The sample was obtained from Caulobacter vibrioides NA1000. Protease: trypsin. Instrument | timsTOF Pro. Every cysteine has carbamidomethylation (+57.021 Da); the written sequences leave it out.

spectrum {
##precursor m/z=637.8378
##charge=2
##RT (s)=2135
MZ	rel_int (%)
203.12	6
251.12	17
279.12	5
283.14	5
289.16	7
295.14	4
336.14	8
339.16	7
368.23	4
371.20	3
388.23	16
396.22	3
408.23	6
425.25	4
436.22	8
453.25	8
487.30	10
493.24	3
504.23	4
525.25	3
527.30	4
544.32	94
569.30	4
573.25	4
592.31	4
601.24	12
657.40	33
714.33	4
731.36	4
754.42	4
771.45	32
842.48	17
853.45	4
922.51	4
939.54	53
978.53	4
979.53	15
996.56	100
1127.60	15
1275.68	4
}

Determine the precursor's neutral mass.
1273.661 Da. Working: subtract the proton mass 1.00728 from the m/z, then multiply by 2.

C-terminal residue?
Residue: arginine (R).

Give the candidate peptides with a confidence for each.
FMGPANLGVVNR (confident, 99%)

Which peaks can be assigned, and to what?
996.56 y10
544.32 y5
939.54 y9
657.40 y6
771.45 y7
251.12 a2
842.48 y8
388.23 y3
1127.60 y11
979.53 y10-NH3
601.24 b6-NH3
487.30 y4
453.25 int PANLG
336.14 b3
289.16 y2
279.12 b2
283.14 int PAN
922.51 y9-NH3
731.36 b7
714.33 b7-NH3
527.30 y5-NH3
754.42 y7-NH3
504.23 b5
371.20 y3-NH3
396.22 int PANL

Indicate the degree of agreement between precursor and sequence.
The calculated m/z equals 637.8373; accordingly, the error equals +0.7 ppm.